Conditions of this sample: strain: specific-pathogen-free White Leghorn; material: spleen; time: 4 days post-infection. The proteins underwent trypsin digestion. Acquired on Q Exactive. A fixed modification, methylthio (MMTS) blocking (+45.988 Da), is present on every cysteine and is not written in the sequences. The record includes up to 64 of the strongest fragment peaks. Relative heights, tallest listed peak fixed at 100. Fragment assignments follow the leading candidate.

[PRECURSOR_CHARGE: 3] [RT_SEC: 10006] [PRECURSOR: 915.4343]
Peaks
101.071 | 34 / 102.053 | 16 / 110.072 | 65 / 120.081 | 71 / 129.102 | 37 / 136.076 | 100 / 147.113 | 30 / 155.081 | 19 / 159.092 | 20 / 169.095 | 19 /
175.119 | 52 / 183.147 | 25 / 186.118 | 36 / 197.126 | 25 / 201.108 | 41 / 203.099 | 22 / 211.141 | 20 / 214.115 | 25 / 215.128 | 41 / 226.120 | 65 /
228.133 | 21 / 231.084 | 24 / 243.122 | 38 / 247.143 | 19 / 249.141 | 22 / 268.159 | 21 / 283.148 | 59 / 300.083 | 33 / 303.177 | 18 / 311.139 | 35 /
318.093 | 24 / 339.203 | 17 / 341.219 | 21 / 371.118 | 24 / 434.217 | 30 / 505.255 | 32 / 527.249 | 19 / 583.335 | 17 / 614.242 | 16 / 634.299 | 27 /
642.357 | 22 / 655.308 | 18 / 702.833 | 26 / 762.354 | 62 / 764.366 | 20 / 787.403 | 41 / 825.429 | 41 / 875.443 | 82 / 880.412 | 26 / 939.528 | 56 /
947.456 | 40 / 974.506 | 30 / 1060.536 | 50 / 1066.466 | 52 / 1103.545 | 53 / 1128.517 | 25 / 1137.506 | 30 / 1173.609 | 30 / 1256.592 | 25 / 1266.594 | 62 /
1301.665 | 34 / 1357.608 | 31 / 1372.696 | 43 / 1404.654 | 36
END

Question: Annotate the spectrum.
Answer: 175.119 is y1 +R, 303.177 is y2 +Q, 434.217 is y3 +M, 505.255 is y4 +A, 634.299 is y5 +E, 762.354 is y6 +Q, 875.443 is y7 +I, 974.506 is y8 +V, 1103.545 is y9 +E, 318.093 is b3 +DDS, 614.242 is b6 +APQ, 300.083 is b3-H2O, 371.118 is b4-H2O, 226.120 is int PAG, 339.203 is int QPL, 341.219 is int VIQ, 527.249 is int PAGSVD, 101.071 is Q immonium, 136.076 is Y immonium

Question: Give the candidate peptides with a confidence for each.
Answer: DDSAPQPAGSVDQPLYEVIQEAMQR (0.99)

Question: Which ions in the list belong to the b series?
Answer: b3 and b6.